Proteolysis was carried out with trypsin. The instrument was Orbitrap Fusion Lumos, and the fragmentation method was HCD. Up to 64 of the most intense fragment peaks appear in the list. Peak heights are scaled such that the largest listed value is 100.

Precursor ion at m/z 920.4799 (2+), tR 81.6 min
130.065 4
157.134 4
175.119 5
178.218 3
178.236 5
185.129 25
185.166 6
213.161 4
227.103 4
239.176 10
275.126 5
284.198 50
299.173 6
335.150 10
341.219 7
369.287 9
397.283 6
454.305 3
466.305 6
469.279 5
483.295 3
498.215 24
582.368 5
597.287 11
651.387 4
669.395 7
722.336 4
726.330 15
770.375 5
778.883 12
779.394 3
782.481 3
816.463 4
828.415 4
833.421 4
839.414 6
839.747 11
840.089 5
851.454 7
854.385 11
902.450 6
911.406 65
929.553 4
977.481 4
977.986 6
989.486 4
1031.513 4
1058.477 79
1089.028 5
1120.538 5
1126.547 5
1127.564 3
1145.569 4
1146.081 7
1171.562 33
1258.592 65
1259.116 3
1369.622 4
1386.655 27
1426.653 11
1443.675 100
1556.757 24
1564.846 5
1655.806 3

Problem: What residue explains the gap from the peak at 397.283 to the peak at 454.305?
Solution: The two peaks differ by 57.022; this matches glycine (G), residue mass 57.021.

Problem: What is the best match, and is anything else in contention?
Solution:
* IAVIGQSLFGQEVYC[Carbamidomethyl]R | near certain

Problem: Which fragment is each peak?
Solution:
y12+ 1443.675
y8+ 1058.477
y7+ 911.406
y10+ 1258.592
b3+ 284.198
y9+ 1171.562
y11+ 1386.655
b2+ 185.129
y3+ 498.215
y13+ 1556.757
y5+ 726.330
y13++ 778.883
y6+ 854.385
y4+ 597.287
y12-NH3+ 1426.653
y2+ 335.150
a4+ 369.287
b7+ 669.395
int(AVIG) 341.219
b4+ 397.283
int(VI-CO) 185.166
int(IGQ) 299.173
y1+ 175.119
b6+ 582.368
y13-NH3++ 770.375
y14++ 828.415
b9+ 929.553
a2+ 157.134
b7-H2O+ 651.387
int(VI) 213.161
y11-NH3+ 1369.622
y12++ 722.336
b8+ 782.481
b5+ 454.305

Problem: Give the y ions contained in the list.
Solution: y1, y2, y3, y4, y5, y6, y7, y8, y9, y10, y11, y12, y13 and y14.